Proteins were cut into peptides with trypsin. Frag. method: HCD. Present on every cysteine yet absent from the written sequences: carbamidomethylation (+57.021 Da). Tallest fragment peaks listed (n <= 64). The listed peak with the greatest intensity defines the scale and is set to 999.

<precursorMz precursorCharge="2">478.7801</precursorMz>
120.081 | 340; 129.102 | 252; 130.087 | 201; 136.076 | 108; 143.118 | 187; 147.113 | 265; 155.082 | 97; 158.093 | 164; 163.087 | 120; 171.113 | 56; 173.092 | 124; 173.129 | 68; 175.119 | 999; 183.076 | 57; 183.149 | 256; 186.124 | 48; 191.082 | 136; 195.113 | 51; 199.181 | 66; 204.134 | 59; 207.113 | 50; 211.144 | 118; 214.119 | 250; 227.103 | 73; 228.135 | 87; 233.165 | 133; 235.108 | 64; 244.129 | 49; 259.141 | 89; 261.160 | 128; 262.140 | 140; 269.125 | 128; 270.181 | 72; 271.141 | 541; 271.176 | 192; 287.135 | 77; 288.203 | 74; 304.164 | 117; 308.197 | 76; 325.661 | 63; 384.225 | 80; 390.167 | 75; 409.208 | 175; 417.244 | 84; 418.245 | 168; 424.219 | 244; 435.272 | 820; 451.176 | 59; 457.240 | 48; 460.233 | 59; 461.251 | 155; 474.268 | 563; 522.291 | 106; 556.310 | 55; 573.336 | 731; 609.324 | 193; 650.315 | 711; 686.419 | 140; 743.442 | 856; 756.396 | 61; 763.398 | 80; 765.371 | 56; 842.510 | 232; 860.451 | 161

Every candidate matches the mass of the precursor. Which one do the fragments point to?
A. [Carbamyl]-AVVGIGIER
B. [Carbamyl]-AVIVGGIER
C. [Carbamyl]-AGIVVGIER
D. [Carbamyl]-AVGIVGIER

D; [Carbamyl]-AVGIVGIER. Ion types: b and y; matched: 7 for A, 7 for B, 7 for C and 11 for D.

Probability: 99%
Fragment ions: 175.119 (y1) | 304.164 (y2) | 417.244 (y3) | 474.268 (y4) | 573.336 (y5) | 686.419 (y6) | 743.442 (y7) | 842.510 (y8) | 214.119 (b2) | 271.141 (b3) | 384.225 (b4) | 158.093 (y1-NH3) | 287.135 (y2-NH3) | 457.240 (y4-NH3) | 556.310 (y5-NH3) | 186.124 (a2) | 143.118 (int GI-CO) | 171.113 (int GI) | 270.181 (int VGI)
Further peaks fit a co-eluting peptide: PPLPEYGGK (2+, m/z 479.26): 147.113 (y1) | 195.113 (b2) | 204.134 (y2) | 308.197 (b3) | 424.219 (y4) | 650.315 (y6) | 763.398 (y7) | 860.451 (y8)